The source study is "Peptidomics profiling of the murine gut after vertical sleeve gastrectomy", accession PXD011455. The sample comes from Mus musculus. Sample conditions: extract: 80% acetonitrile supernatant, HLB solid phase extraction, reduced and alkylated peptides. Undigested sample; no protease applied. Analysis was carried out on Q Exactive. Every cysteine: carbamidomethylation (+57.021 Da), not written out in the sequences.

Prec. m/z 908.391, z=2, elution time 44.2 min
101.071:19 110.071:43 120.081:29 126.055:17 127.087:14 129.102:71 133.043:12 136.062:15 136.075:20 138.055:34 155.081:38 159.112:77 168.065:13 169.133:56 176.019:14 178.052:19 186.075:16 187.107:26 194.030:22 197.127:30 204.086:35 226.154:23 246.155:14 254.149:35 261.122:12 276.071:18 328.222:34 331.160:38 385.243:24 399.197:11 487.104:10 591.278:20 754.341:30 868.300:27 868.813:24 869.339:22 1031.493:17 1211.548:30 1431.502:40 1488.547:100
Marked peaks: 328.222 [y3]; 385.243 [y4]; 331.160 [b3]; 591.278 [b5]; 754.341 [b6]; 1488.547 [b12]; 254.149 [int GPV]; 101.071 [imm(Q)]; 133.043 [imm(C(cam))]; 136.075 [imm(Y)]
Best hit: KSDPYYDNCCQGPVL [high]
Calculated monoisotopic mass: 1814.7604 Da
Intensity explained: 29%
Backbone bonds with an ion: 5 of 14
From protein: Syncollin (Sycn, Q8VCK7)
Location: 44-58
Taxon: Mus musculus
Neutral mass: 1814.767 Da